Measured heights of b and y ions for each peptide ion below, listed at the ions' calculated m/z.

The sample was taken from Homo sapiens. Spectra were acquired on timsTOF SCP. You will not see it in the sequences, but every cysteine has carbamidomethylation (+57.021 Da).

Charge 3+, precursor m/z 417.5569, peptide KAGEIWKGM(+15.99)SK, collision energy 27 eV
381.180/370 = y3
433.234/721 = y7^2
438.202/443 = y4
526.266/635 = y9^2
561.784/999 = y10^2
566.297/344 = y5
752.376/337 = y6

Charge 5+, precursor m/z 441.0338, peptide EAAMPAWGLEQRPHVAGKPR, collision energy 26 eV
272.124/875 = b3
272.172/970 = y2
403.165/733 = b4
457.288/714 = y4
528.325/485 = y5
573.336/875 = y10^2
627.394/542 = y6
694.399/285 = y12^2
722.910/818 = y13^2
764.453/999 = y7
815.950/989 = y14^2
861.505/752 = y8

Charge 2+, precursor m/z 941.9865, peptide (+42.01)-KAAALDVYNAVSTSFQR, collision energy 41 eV
313.187/765 = b3
384.224/670 = b4
497.308/999 = b5
612.335/914 = b6
824.426/627 = y7
1271.638/776 = y11
1386.665/106 = y12

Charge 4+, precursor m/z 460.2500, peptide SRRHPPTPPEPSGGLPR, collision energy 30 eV
250.153/807 = y5^2
293.669/775 = y6^2
406.717/903 = y8^2
442.277/999 = y4
499.299/815 = y5
554.293/616 = y11^2
586.331/216 = y6

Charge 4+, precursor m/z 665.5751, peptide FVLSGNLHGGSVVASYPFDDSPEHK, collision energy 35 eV
247.144/358 = b2
360.228/115 = b3
510.267/183 = y4
536.241/408 = y9^2
584.809/243 = b12^2
597.299/225 = y5
634.343/999 = b13^2
712.326/467 = y6
827.353/445 = y7
974.421/655 = y8
1071.474/353 = y9

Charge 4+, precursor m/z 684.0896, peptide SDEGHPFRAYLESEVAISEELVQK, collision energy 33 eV
275.171/841 = y2
473.266/759 = y8^2
487.324/451 = y4
526.189/729 = b5
616.366/548 = y5
745.409/729 = y6
809.860/834 = b14^2
832.441/285 = y7
859.394/804 = b15^2
894.913/999 = b16^2
945.525/579 = y8
1115.631/593 = y10
1160.512/323 = b10